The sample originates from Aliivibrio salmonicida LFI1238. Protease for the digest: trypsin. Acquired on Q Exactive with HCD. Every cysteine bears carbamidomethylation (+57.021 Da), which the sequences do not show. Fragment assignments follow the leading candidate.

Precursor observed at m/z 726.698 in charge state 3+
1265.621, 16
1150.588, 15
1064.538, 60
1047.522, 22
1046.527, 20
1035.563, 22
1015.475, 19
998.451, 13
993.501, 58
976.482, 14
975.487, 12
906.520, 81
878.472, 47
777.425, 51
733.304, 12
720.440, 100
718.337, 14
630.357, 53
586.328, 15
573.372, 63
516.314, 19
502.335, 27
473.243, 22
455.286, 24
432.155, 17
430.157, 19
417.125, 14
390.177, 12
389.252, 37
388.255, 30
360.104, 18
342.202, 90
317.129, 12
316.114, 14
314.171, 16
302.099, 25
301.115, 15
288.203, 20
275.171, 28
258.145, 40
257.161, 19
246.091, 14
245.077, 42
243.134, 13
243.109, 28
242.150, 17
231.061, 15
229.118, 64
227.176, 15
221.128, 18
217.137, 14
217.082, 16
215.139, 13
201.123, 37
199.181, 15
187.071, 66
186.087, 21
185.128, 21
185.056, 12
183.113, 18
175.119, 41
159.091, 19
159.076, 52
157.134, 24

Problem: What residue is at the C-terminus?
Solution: Lysine, i.e. K.

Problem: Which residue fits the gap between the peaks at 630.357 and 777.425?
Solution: The interval measures 147.068 and matches phenylalanine (F), residue mass 147.068.

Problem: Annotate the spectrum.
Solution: {"275.17": "y(2) +QK", "388.26": "y(3) +L", "516.31": "y(4) +Q", "630.36": "y(5) +N", "777.43": "y(6) +F", "878.47": "y(7) +T", "993.50": "y(8) +D", "1064.54": "y(9) +A", "975.49": "y(17)^2", "229.12": "b(2) +LD", "342.20": "b(3) +I", "455.29": "b(4) +L", "586.33": "b(5) +M", "1015.48": "b(9)", "257.16": "y(2)-18", "258.15": "y(2)-17", "976.48": "y(8)-17", "1046.53": "y(9)-18", "998.45": "b(9)-17", "201.12": "a(2)", "301.12": "internal NAD", "316.11": "internal ADE", "317.13": "internal MNA", "390.18": "internal FNQ", "430.16": "internal NADE", "432.16": "internal MNAD", "473.24": "internal DILM", "1047.52": "y(9)-18 13C"}

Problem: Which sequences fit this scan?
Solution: LDILMNADEVADTFNQLQK [99%]
Likely interfering peptide: DADDEWFALTLR (2+), giving y(1) 175.12, b(2) 187.07, y(2) 288.20, b(3) 302.10, y(3) 389.25, b(4) 417.13, y(4) 502.34, y(5) 573.37, y(6) 720.44, y(7) 906.52, y(8) 1035.56, y(9) 1150.59, y(10) 1265.62